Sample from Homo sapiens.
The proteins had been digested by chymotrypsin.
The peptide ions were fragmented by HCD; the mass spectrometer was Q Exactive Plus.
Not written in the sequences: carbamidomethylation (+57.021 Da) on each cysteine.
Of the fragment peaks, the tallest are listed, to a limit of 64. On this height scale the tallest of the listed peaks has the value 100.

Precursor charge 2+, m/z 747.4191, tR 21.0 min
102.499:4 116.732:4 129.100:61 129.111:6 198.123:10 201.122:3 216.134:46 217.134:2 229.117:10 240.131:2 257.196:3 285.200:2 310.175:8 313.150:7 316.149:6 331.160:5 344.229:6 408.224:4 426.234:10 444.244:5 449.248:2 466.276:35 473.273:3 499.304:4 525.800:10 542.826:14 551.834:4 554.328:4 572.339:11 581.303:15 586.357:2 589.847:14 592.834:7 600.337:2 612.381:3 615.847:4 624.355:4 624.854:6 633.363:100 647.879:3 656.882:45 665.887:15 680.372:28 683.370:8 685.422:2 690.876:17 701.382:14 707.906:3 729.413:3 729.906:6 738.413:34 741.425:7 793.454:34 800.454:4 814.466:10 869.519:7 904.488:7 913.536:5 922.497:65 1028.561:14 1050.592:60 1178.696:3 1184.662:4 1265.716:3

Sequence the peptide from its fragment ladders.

The precursor is at m/z 747.4191, its charge is 2+, and its neutral mass is 1492.824 Da.

From the C-terminus, the y series, with water plus one proton (19.018) as its origin:
y2 310.175: +291.157 = a gap (could be K + Y, in either order)
y3 466.276: +156.101 = R
y4 581.303: +115.027 = D
y5 680.372: +99.069 = V
y6 793.454: +113.082 = L/I
y7 922.497: +129.043 = E
y8 1050.592: +128.095 = K
y9 1178.696: +128.104 = K
y10 1265.716: +87.020 = S
MH+ exceeds the last y ion by 228.11, corresponding to a gap (could be D + L/I, or E + V, in either order)

From the N-terminus, the b series, with one proton (1.007) as its origin:
b2 229.117: +228.110 = a gap (could be D + L/I, or E + V, or M + P, in either order)
b3 316.149: +87.032 = S
b4 444.244: +128.095 = K
b5 572.339: +128.095 = K
b6 701.382: +129.043 = E
b7 814.466: +113.084 = L/I
b8 913.536: +99.070 = V
b9 1028.561: +115.025 = D
b10 1184.662: +156.101 = R
Final b -> MH+ less water: 291.16 = a gap (could be K + Y, in either order)

Combined: [228.110 Da]SKKELVDR[291.157 Da]. These steps give only the mass of each gap. L = Leu or Ile.

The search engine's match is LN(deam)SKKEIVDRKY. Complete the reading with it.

LN(deam) weighs 228.111, for the gap of 228.110.
KY weighs 291.158, for the gap of 291.157.
The peptide's calculated mass is 1492.825 Da.

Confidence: 99%
Explained peaks:
310.175 → y2
466.276 → y3
581.303 → y4
680.372 → y5
793.454 → y6
922.497 → y7
1050.592 → y8
525.800 → y8^2
1178.696 → y9
589.847 → y9^2
1265.716 → y10
633.363 → y10^2
690.876 → y11^2
229.117 → b2
316.149 → b3
444.244 → b4
572.339 → b5
701.382 → b6
814.466 → b7
913.536 → b8
1028.561 → b9
1184.662 → b10
592.834 → b10^2
656.882 → b11^2
449.248 → y3-17
904.488 → y7-18
624.355 → y10-18^2
624.854 → y10-17^2
426.234 → b4-18
554.328 → b5-18
683.370 → b6-18
647.879 → b11-18^2
201.122 → a2
738.413 → prec-18^2
198.123 → int. SK-18
216.134 → int. SK
257.196 → int. KK
285.200 → int. RK
313.150 → int. N(deam)SK-18
331.160 → int. N(deam)SK
344.229 → int. SKK
473.273 → int. SKKE